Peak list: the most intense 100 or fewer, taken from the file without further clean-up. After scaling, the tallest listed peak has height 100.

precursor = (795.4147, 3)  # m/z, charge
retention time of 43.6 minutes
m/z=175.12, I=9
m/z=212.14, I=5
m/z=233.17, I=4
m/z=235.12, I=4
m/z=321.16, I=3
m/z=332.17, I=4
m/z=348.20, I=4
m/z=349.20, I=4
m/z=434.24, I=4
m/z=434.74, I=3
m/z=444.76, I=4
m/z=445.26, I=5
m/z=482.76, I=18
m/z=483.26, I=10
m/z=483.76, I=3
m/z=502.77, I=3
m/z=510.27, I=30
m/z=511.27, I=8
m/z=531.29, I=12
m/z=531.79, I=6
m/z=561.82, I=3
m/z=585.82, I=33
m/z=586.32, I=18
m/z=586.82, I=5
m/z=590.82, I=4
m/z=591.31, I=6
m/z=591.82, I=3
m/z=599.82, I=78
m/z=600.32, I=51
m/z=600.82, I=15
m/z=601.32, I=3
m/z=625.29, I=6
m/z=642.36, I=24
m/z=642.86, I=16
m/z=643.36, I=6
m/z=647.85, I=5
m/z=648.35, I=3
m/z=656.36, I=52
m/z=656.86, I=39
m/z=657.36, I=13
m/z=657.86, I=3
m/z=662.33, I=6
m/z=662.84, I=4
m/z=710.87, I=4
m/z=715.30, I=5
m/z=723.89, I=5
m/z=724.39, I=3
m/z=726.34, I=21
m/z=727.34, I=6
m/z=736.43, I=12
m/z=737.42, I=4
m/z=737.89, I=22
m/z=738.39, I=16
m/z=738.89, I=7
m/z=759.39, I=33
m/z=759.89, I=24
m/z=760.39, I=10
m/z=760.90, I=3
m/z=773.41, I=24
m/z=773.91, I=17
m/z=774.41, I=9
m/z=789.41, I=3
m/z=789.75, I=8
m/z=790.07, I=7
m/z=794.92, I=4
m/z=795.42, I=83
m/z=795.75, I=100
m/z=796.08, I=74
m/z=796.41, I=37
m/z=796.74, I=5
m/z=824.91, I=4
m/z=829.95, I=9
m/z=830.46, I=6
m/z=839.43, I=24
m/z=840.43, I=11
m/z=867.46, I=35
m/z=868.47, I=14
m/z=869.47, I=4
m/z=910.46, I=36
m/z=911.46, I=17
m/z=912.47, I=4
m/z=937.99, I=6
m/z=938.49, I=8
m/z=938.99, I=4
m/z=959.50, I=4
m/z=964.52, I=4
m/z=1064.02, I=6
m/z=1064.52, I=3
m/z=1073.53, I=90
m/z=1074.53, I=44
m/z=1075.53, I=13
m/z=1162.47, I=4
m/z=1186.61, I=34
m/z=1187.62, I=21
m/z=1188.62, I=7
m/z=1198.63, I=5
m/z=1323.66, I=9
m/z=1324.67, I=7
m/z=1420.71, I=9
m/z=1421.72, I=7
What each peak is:
175.12	y1+
235.12	PH internal
321.16	y2-NH3+
332.17	PPH internal
434.24	b7++
434.74	b7++ M+1
482.76	b8++
483.26	b8++ M+1
483.76	b8++ M+2
510.27	y4+
511.27	y4+ M+1
531.29	b9++
531.79	b9++ M+1
590.82	b10-H2O++
591.31	b10-NH3++
599.82	b10++
600.32	b10++ M+1
600.82	b10++ M+2
601.32	b10++ M+3
625.29	y5+
647.85	b11-NH3++
648.35	b11-NH3++ M+1
656.36	b11++
656.86	b11++ M+1
657.36	b11++ M+2
657.86	b11++ M+3
662.33	y11++
710.87	y12++
726.34	y6+
727.34	y6+ M+1
736.43	b6+
737.89	b12++
738.39	b12++ M+1
738.89	b12++ M+2
759.39	y13++
759.89	y13++ M+1
760.39	y13++ M+2
773.41	b13++
773.91	b13++ M+1
774.41	b13++ M+2
789.41	precursor-H2O+++
789.75	precursor-H2O+++ M+1
795.42	precursor+++
795.75	precursor+++ M+1
796.08	precursor+++ M+2
796.41	precursor+++ M+3
824.91	y14++
829.95	b14++
839.43	y7+
840.43	y7+ M+1
867.46	b7+
868.47	b7+ M+1
869.47	b7+ M+2
910.46	y8+
911.46	y8+ M+1
912.47	y8+ M+2
937.99	b16++
938.49	b16++ M+1
938.99	b16++ M+2
964.52	b8+
1073.53	y9+
1074.53	y9+ M+1
1075.53	y9+ M+2
1186.61	y10+
1187.62	y10+ M+1
1188.62	y10+ M+2
1198.63	b10+
1323.66	y11+
1324.67	y11+ M+1
1420.71	y12+
1421.72	y12+ M+1
Likeliest peptide: GKKRHEMPPHIYAITDTAYR (prob. 99%)
Explained intensity: 87% | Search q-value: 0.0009 | From protein: Myosin-9 (MYH9, P35579) | Protein positions: 140-159 | Taxon: Homo sapiens | Residues the ladder does not order: G1-E6, T17-Y19

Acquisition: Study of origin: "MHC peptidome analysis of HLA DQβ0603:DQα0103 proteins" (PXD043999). Sample species: Homo sapiens. HLA class II DQB1*06:03:DQA1*01:03 proteins were purified from two EBV-transformed B cell lines and their bound peptides were identified by LC-MS/MS. The question is which HLA class I derived peptides are presented, in a line strongly reactive to a patient serum versus a weakly reactive one. Sample conditions: material: EBV-transformed B cell line, HLA-DQ peptidome. No protease step here; the peptides were measured undigested. Tandem mass spectra were obtained on Q Exactive by means of HCD fragmentation.